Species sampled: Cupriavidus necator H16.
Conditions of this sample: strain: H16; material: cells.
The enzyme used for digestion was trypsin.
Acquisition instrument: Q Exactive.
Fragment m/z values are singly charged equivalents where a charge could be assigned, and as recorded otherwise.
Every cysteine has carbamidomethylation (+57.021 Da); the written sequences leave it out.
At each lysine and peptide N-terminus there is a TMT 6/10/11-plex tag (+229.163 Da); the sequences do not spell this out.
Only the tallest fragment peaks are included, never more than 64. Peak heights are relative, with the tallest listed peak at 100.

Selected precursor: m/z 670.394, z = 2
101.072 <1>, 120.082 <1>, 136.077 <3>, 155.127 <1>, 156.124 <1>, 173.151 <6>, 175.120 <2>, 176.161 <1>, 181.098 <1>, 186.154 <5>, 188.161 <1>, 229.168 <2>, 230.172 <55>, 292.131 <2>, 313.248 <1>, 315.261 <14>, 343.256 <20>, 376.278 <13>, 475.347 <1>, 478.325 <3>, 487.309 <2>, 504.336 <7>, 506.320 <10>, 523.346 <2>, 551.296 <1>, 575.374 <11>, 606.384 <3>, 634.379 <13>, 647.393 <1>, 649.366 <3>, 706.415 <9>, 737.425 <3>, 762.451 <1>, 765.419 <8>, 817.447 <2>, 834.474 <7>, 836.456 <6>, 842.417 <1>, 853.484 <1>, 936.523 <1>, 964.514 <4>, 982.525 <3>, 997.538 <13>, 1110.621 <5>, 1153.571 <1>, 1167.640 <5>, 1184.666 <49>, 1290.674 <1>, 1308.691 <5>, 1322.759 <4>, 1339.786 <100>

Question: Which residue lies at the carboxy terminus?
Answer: Residue: lysine (K).

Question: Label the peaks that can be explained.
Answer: 376.278 y1, 504.336 y2, 575.374 y3, 706.415 y4, 834.474 y5, 997.538 y6, 343.256 b1, 506.320 b2, 634.379 b3, 765.419 b4, 836.456 b5, 964.514 b6, 487.309 y2-NH3, 817.447 y5-NH3, 315.261 a1, 478.325 a2, 606.384 a3, 737.425 a4, 936.523 a6, 1339.786 precursor, 101.072 imm. Q, 136.077 imm. Y, 230.172 tag ion

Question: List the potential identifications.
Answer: LYQMAQK
How sure: high, 99%